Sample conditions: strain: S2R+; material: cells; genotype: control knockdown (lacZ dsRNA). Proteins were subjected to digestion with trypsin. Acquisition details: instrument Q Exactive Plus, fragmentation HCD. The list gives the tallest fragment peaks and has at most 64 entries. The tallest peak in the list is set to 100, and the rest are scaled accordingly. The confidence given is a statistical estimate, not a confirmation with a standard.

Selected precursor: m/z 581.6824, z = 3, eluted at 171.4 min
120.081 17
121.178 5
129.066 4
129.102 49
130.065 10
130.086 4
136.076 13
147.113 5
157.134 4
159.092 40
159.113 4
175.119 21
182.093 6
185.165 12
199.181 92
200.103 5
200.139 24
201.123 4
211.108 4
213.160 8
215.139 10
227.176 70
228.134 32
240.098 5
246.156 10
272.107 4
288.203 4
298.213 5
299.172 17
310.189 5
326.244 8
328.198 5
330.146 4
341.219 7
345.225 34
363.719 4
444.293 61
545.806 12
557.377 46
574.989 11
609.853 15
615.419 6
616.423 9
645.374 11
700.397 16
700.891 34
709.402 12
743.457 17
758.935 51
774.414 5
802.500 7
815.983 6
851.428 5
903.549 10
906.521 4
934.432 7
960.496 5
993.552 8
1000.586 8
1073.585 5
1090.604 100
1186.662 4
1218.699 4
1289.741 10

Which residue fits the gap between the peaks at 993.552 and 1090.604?
The observed gap, 97.052, agrees with the residue mass of proline (P), 97.053.

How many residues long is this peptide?
It has 15 residues.

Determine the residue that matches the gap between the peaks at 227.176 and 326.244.
Spacing 99.068 -> valine (V), residue mass 99.068.

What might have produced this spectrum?
LLVQAKPSYWLVVAR (prob. 0.99)

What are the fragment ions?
[(136.08, "imm Y"), (159.09, "imm W"), (175.12, "y1"), (185.17, "internal-LV-CO"), (199.18, "a2"), (200.10, "internal-QA"), (200.14, "internal-AK"), (213.16, "internal-LV"), (227.18, "b2"), (228.13, "internal-VQ"), (246.16, "y2"), (299.17, "internal-VQA"), (326.24, "b3"), (328.20, "y3-NH3"), (341.22, "internal-LVQ"), (345.23, "y3"), (363.72, "y6-NH3++"), (444.29, "y4"), (545.81, "y9++"), (557.38, "y5"), (609.85, "y10++"), (645.37, "y11++"), (700.40, "y12-H2O++"), (700.89, "y12-NH3++"), (709.40, "y12++"), (743.46, "y6"), (758.94, "y13++"), (906.52, "y7"), (993.55, "y8"), (1000.59, "b9"), (1073.59, "y9-NH3"), (1090.60, "y9"), (1186.66, "b10"), (1218.70, "y10"), (1289.74, "y11")]